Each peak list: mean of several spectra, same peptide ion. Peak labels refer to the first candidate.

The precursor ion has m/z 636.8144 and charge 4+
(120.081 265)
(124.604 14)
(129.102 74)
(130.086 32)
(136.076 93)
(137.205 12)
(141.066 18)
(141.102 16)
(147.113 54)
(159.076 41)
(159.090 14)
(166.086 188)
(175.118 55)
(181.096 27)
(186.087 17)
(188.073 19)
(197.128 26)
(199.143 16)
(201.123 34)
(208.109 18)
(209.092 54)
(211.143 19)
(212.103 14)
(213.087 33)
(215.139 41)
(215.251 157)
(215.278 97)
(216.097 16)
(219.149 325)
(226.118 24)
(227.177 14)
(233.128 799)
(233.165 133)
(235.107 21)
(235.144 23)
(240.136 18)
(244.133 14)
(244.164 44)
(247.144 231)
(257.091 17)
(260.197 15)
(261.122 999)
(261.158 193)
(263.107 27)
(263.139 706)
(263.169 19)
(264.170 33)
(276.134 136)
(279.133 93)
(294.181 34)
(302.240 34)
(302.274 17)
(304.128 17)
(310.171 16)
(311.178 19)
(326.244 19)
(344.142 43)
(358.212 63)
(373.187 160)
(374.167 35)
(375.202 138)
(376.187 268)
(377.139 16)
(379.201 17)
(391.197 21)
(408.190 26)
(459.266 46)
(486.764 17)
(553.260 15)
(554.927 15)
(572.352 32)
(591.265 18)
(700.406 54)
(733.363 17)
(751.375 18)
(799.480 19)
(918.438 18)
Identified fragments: 175.12 = y(1) | 459.27 = y(4) | 572.35 = y(5) | 700.41 = y(6) | 799.48 = y(7) | 553.26 = b(6)-H2O | 159.08 = a(2)
Call: GEVVN(+0.98)AAC(+57.02)AVDAGSVDQTVQLGQVR
Conf.: 60%
Also possible: -

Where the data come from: In terms of species, the sample is from Escherichia coli. Peptide fragmentation: HCD.